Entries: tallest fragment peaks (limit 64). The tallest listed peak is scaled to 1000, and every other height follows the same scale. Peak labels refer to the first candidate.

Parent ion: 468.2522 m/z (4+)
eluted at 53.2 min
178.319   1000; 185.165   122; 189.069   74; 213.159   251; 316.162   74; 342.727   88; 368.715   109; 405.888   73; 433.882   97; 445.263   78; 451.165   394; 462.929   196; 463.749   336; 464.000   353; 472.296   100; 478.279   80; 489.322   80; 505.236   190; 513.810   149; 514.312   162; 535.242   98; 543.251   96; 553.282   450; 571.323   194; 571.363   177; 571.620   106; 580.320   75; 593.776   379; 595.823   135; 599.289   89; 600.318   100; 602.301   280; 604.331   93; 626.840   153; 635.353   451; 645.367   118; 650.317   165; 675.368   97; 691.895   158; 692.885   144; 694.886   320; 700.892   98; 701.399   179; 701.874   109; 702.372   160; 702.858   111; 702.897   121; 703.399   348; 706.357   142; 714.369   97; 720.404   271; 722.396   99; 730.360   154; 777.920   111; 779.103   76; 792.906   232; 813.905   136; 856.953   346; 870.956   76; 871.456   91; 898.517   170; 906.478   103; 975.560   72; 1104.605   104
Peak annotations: 505.236 is y5; 543.251 is y10 2+; 593.776 is y11 2+ +T; 650.317 is y12 2+ +L; 433.882 is y12 3+; 871.456 is y16 2+; 602.301 is z6; 730.360 is z7 +Q; 535.242 is z10 2+ +SHD; 813.905 is z15 2+; 472.296 is b4; 571.363 is b5 +V; 342.727 is b6 2+ +L; 626.840 is b11 2+; 489.322 is c4; 513.810 is c9 2+; 571.323 is c10 2+ +D; 635.353 is c11 2+ +Q; 691.895 is c12 2+ +L; 720.404 is c13 2+ +G; 777.920 is c14 2+ +D; 856.953 is c16 2+ +TG; 316.162 is y3-NH3; 463.749 is prec-H2O 4+; 464.000 is prec-NH3 4+; 185.165 is int VL-CO; 213.159 is int VL; 514.312 is c9 2+ isotope
Candidates, best first: {"KVLMVLTSHDQLGDTGR": "firm, 99%"}
Formula: C79H136N24O26S
Calculated monoisotopic mass: 1868.9778 Da
Error: +1.0 ppm
Share of listed intensity explained: 47%
Cleavages seen: 13 of 16
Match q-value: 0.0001
Measured neutral mass: 1868.980 Da
Order not shown by the fragments: L3-M4, S8-H9, T15-G16

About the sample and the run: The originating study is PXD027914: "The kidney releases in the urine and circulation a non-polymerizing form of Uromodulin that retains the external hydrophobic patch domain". Experimental condition: organism: Homo sapiens; method: Orbitrap Fusion Lumos, trypsin digest, EThcD. Protein digestion was performed with trypsin. The peptide ions were fragmented by EThcD.